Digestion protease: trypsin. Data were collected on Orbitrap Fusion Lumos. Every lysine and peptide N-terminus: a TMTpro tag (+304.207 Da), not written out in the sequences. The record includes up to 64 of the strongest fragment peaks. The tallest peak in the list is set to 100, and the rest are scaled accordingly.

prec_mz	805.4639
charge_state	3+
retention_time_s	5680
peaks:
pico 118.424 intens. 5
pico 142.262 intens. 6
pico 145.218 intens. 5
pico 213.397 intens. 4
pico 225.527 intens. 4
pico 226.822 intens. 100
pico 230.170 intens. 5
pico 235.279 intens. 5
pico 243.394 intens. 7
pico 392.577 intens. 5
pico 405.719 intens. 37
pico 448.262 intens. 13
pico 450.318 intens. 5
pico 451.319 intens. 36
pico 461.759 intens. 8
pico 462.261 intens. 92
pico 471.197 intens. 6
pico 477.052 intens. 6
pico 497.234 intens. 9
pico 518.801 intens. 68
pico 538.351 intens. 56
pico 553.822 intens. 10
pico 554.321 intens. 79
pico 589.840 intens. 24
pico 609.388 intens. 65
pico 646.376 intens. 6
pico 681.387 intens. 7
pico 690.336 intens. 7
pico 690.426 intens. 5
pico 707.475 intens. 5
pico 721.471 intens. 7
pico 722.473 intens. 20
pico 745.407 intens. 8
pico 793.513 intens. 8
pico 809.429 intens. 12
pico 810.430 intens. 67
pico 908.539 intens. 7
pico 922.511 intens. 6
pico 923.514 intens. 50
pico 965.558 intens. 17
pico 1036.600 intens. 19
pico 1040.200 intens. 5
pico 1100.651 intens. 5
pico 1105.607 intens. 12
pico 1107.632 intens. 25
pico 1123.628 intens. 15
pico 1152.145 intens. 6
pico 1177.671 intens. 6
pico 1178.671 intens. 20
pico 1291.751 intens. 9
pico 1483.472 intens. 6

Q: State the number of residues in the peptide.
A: Number of residues: 18.

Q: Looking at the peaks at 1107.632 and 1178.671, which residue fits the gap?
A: The spacing comes out at 71.039. That corresponds to alanine (A), residue mass 71.037.

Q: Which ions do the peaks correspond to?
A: {"451.319": "y1", "538.351": "y2", "609.388": "y3", "722.473": "y4", "793.513": "y5", "908.539": "y6", "965.558": "y7", "1123.628": "y9", "681.387": "b3", "810.430": "b4", "923.514": "b5", "1036.600": "b6", "1107.632": "b7", "1178.671": "b8", "1291.751": "b9", "1105.607": "y9-H2O"}

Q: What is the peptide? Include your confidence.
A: {"TFQEILAALGTGDALASK": "very high"}